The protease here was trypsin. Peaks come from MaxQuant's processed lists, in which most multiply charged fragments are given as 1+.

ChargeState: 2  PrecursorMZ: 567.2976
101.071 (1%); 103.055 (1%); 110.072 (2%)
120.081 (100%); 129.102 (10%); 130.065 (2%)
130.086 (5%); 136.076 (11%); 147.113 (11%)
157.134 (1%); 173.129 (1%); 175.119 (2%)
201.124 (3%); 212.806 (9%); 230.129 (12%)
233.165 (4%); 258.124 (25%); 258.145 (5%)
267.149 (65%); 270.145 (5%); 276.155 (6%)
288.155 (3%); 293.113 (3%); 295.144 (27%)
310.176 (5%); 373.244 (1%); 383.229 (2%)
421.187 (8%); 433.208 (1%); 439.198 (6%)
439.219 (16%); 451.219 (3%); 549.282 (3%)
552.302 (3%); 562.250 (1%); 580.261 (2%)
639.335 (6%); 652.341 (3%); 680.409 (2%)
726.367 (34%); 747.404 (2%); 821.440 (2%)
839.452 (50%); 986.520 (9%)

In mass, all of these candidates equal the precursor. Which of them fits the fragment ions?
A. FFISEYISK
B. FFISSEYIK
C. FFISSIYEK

C - FFISSIYEK. Matched b and y fragment ions: 6 for A, 7 for B and 9 for C.

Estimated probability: 0.99
Fragment matches:
147.113 y1 +K
276.155 y2 +E
439.219 y3 +Y
552.302 y4 +I
639.335 y5 +S
726.367 y6 +S
839.452 y7 +I
986.520 y8 +F
295.144 b2 +FF
129.102 y1-H2O
130.086 y1-NH3
258.145 y2-H2O
821.440 y7-H2O
267.149 a2
173.129 internal IS-CO
201.124 internal IS
270.145 internal ISS-H2O
288.155 internal ISS
293.113 internal YE
451.219 internal SSIY
120.081 imm(F)
136.076 imm(Y)